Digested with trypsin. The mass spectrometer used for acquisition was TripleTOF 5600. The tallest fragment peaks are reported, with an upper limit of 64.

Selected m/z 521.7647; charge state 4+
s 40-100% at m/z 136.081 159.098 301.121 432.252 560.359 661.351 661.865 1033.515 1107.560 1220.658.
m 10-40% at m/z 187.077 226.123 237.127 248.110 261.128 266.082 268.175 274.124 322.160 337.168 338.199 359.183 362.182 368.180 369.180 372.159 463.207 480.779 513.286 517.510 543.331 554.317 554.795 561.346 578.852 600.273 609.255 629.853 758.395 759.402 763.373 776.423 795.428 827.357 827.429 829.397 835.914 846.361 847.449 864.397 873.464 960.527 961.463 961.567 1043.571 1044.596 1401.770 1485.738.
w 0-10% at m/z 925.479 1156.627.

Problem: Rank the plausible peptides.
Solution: INGEWYTIM(ox)LATDKREK
ID confidence: 99%

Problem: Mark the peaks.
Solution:
- 338.199: y5²⁺
- 432.252: y3
- 480.779: y8²⁺
- 517.510: p-NH3⁴⁺
- 543.331: y4-NH3
- 560.359: y4
- 600.273: b5
- 661.351: y11²⁺
- 759.402: y6-NH3
- 776.423: y6
- 827.429: y13-NH3²⁺
- 835.914: y13²⁺
- 846.361: b7-H2O
- 847.449: y7
- 864.397: b7
- 960.527: y8
- 1107.560: y9
- 1220.658: y10

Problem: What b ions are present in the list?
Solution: b5 and b7.

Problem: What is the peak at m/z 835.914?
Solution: The ion y13²⁺ accounts for m/z 835.914: the last 13 residues (WYTIMLATDKREK), charge 2+.

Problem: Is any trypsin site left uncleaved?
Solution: Missed after K14 and R15; count 2.